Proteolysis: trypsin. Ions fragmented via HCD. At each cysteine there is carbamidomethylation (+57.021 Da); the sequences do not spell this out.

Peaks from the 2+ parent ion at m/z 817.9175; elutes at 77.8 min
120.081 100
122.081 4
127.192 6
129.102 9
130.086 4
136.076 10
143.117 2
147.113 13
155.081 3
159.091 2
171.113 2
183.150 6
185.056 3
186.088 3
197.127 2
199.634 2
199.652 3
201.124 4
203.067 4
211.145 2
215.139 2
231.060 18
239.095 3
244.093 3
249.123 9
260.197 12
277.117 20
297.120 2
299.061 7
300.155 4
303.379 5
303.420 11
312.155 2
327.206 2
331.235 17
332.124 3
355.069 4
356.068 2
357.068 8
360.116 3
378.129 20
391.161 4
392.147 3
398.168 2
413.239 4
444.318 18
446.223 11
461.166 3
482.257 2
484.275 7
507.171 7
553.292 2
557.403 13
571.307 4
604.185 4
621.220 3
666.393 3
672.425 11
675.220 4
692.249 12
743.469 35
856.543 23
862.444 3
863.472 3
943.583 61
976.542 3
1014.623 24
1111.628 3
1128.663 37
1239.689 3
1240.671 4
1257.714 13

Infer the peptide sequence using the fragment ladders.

Precursor m/z = 817.9175, charge = 2+, neutral mass = 1633.820 Da.

y ladder as read from the C-terminus, with water plus a proton (19.018) as the base:
y1 147.113: +128.095 = K
y2 260.197: +113.084 = L/I
y3 331.235: +71.038 = A
y4 444.318: +113.083 = L/I
y5 557.403: +113.085 = L/I
y6 672.425: +115.022 = D
y7 743.469: +71.044 = A
y8 856.543: +113.074 = L/I
y9 943.583: +87.040 = S
y10 1014.623: +71.040 = A
y11 1128.663: +114.040 = N
y12 1257.714: +129.051 = E
Delta (MH+ - last y): 377.11 = unidentified residues

With a proton (1.007) as the starting point, the b ladder from the N-terminus reads:
b2 231.060: +230.053 = maybe D + D
b3 378.129: +147.069 = F
b4 507.171: +129.042 = E
b5 621.220: +114.049 = N
b6 692.249: +71.029 = A

What the steps support is [230.053 Da]FENASLADLLALK; they leave the rest open. Read L as L or I.

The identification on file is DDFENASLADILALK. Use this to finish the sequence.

DD weighs 230.054, for the gap of 230.053.
Total: 1633.820 Da calculated, 1633.820 Da from the precursor.

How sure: firm, 99%
Fragment matches: 120.081 = immonium F; 129.102 = y1-H2O; 130.086 = y1-NH3; 147.113 = y1; 186.088 = int NA; 201.124 = int SL; 203.067 = a2; 231.060 = b2; 244.093 = int EN; 249.123 = int FE-CO; 260.197 = y2; 277.117 = int FE; 300.155 = int LAD; 331.235 = y3; 360.116 = b3-H2O; 378.129 = b3; 391.161 = int FEN; 392.147 = int DFE; 413.239 = int LADI; 444.318 = y4; 507.171 = b4; 557.403 = y5; 604.185 = b5-NH3; 621.220 = b5; 672.425 = y6; 675.220 = b6-NH3; 692.249 = b6; 743.469 = y7; 856.543 = y8; 943.583 = y9; 1014.623 = y10; 1111.628 = y11-NH3; 1128.663 = y11; 1239.689 = y12-H2O; 1240.671 = y12-NH3; 1257.714 = y12